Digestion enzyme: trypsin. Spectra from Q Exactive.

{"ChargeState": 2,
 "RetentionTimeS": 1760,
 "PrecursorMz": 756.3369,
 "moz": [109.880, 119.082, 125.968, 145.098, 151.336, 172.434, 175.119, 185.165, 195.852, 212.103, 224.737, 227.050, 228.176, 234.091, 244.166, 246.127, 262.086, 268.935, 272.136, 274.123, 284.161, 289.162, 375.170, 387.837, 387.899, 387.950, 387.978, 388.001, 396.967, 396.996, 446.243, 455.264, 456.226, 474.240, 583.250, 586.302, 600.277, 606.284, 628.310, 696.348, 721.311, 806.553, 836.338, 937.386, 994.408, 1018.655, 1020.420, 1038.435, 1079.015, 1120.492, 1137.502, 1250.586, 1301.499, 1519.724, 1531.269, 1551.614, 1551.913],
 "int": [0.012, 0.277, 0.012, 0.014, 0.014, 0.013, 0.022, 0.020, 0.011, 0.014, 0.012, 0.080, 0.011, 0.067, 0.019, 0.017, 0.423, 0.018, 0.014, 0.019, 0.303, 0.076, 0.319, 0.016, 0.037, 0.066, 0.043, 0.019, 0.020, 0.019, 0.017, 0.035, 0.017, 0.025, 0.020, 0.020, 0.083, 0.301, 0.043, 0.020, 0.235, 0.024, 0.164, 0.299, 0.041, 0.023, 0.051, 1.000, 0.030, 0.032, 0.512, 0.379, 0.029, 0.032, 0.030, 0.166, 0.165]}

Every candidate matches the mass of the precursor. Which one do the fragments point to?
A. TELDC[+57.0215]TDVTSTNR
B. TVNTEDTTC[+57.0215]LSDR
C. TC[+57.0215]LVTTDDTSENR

The answer is C. Counting the matched b and y ions gives 2 for A, 1 for B and 12 for C.

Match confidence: 99%
Identified fragments:
mz,ion
175.119,y1+
289.162,y2+
606.284,y5+
721.311,y6+
836.338,y7+
937.386,y8+
1038.435,y9+
1137.502,y10+
1250.586,y11+
262.086,b2+
375.170,b3+
474.240,b4+
272.136,y2-NH3+
1020.420,y9-H2O+
456.226,b4-H2O+
234.091,a2+
446.243,a4+
246.127,C[+57.0215]L-CO internal
274.123,C[+57.0215]L internal